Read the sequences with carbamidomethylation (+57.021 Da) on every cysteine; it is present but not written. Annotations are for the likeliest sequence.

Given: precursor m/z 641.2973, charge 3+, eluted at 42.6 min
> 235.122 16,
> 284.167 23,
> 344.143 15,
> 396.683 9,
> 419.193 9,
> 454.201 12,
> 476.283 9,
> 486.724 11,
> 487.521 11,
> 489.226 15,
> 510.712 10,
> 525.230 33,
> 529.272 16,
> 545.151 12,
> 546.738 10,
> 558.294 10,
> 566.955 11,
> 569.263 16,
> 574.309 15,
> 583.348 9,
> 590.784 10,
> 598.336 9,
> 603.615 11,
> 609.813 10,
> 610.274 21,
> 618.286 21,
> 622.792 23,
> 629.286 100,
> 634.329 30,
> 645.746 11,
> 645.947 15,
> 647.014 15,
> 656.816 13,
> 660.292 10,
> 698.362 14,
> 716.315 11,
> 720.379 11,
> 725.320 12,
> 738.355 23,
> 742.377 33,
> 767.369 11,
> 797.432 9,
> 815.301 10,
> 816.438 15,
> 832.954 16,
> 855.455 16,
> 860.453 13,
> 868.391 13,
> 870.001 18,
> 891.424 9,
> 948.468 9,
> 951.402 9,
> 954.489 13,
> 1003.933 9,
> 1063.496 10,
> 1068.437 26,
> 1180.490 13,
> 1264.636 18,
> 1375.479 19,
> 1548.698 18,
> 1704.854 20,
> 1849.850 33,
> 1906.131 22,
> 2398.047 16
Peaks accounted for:
y2 284.167
LDD internal 344.143
y5 629.286
y11++ 656.816
y12++ 738.355
y6 742.377
y7 855.455
y14-H2O++ 868.391
Sequence: APDYYNLDDLLTDEHK
Assignment confidence: 90%
Mods: none
Molecular formula: C85H124N20O31
Theoretical neutral mass: 1920.8741 Da
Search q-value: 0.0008
Termini: one end was not made by the enzyme
Stretches of unproven order: A1-Y4, N6-D9, T12-E14, H15-K16

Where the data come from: Species: Flavobacterium johnsoniae. The peptides result from digestion with trypsin. Mass spectrometer: timsTOF Pro.